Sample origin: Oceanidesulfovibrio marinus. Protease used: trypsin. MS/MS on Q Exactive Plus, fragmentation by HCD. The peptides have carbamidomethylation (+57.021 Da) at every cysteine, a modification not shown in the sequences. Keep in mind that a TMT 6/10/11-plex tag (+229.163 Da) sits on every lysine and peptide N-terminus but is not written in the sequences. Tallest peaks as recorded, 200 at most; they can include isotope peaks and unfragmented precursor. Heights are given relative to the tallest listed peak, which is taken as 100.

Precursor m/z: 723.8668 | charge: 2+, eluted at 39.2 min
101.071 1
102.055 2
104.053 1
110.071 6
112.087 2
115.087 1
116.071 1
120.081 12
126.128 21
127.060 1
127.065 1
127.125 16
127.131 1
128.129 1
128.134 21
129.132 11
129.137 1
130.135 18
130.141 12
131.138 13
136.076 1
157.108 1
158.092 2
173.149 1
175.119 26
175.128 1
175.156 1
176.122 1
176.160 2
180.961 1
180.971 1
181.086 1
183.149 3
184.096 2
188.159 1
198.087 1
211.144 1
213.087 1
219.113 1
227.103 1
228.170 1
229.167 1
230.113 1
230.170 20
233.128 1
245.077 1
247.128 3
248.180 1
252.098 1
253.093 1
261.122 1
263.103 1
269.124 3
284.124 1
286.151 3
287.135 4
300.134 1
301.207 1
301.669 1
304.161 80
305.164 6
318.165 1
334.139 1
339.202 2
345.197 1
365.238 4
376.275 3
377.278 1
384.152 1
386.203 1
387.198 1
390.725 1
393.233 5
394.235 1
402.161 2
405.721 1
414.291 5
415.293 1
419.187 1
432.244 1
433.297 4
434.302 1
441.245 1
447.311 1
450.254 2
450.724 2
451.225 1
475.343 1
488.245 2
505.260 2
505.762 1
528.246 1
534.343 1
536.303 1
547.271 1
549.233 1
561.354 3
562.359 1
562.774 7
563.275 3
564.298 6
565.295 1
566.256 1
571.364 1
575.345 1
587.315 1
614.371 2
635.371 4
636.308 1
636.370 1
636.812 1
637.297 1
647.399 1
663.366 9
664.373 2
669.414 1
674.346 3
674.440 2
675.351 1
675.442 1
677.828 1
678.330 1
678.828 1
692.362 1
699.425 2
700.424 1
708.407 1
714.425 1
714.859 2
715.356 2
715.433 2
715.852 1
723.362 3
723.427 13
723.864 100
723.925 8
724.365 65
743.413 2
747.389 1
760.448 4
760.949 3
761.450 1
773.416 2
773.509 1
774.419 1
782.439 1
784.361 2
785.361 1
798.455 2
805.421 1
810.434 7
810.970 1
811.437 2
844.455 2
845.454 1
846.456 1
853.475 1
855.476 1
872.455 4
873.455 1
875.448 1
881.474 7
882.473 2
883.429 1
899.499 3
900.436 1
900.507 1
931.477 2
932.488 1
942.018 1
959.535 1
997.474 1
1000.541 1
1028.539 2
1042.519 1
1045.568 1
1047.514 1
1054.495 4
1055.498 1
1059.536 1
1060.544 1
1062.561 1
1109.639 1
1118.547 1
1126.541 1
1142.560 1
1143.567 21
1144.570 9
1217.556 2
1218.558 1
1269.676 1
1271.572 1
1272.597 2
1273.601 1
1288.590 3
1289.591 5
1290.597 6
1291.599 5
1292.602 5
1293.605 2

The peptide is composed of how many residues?
Residue count: 10.

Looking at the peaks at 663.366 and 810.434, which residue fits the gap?
The gap amounts to 147.068; the matching residue is phenylalanine (F) at residue mass 147.068.

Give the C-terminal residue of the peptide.
Arginine, i.e. R.

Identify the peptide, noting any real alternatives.
YGNVFAFDER (99%)

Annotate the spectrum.
102.055 imm(E), 112.087 imm(R-NH3), 120.081 imm(F), 126.128 reporter ion, 127.125 reporter ion, 127.131 reporter ion, 128.129 reporter ion, 128.134 reporter ion, 129.132 reporter ion, 129.137 reporter ion, 130.135 reporter ion, 130.141 reporter ion, 131.138 reporter ion, 136.076 imm(Y), 157.108 y1-H2O, 158.092 y1-NH3, 175.119 y1, 176.122 y1 isotope, 219.113 internal-FA, 230.170 tag ion, 245.077 internal-DE, 263.103 internal-FD, 286.151 y2-H2O, 287.135 y2-NH3, 304.161 y2, 305.164 y2 isotope, 334.139 internal-AFD, 365.238 a1, 393.233 b1, 394.235 b1 isotope, 402.161 y3-NH3, 419.187 y3, 432.244 b2-H2O, 450.254 b2, 536.303 a3, 547.271 b3-NH3, 549.233 y4-NH3, 564.298 b3, 566.256 y4, 635.371 a4, 636.370 a4 isotope, 637.297 y5, 663.366 b4, 664.373 b4 isotope, 714.859 precursor-H2O²⁺, 715.356 precursor-NH3²⁺, 715.852 precursor-NH3²⁺ isotope, 723.864 precursor²⁺, 724.365 precursor²⁺ isotope, 782.439 a5, 784.361 y6, 785.361 y6 isotope, 810.434 b5, 811.437 b5 isotope, 853.475 a6, 881.474 b6, 882.473 b6 isotope, 883.429 y7, 997.474 y8, 1000.541 a7, 1028.539 b7, 1054.495 y9, 1055.498 y9 isotope, 1126.541 b8-NH3, 1143.567 b8, 1144.570 b8 isotope, 1272.597 b9, 1273.601 b9 isotope
Probably mixed in: ALPGTETPIQSAVSVTPDR, charge 3, m/z 723.40; its peaks: 387.198 y3, 414.291 b2, 488.245 y4, 587.315 y5, 669.414 b5, 674.346 y6, 773.416 y7, 798.455 b6, 844.455 y8, 899.499 b7, 1059.536 y10, 1109.639 b9, 1269.676 y12